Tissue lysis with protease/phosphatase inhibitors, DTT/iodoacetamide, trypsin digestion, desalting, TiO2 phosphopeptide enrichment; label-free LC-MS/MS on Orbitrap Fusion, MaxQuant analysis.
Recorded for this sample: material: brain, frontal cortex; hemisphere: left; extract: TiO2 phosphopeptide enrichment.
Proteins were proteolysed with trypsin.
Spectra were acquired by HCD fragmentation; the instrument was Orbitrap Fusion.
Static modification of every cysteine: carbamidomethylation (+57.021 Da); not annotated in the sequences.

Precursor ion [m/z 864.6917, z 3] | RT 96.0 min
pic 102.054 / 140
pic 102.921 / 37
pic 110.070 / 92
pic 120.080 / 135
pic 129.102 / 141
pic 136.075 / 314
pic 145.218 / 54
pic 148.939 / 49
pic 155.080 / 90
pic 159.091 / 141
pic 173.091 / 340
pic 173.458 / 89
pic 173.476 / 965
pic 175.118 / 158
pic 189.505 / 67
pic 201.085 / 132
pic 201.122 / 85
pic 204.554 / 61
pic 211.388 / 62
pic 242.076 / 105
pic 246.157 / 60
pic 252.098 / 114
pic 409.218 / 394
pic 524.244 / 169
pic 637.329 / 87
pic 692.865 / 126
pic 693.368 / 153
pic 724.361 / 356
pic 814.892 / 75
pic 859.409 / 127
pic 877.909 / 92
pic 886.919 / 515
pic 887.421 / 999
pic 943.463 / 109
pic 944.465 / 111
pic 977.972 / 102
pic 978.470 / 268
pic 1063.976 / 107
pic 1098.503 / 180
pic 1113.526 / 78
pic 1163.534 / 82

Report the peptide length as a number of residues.
22 residues.

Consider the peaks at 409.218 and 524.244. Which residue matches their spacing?
The observed gap, 115.026, agrees with the residue mass of aspartate (D), 115.027.

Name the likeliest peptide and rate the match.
{"AES[+79.9663]GDS[+79.9663]LGSEDRDLLYSIDAYR": "near certain"}

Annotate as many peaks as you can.
y7	887.421
y15(2+)	886.919
y3	409.218
y6	724.361
a2	173.091
imm. Y	136.075
y4	524.244
y1	175.118
y11(2+) M+1	693.368
imm. E	102.054
b2	201.085
y11(2+)	692.865
y16(2+)	943.463
y17-H3PO4(2+)	977.972
y15-H2O(2+)	877.909
y5	637.329
int SI	201.122
y13(2+)	814.892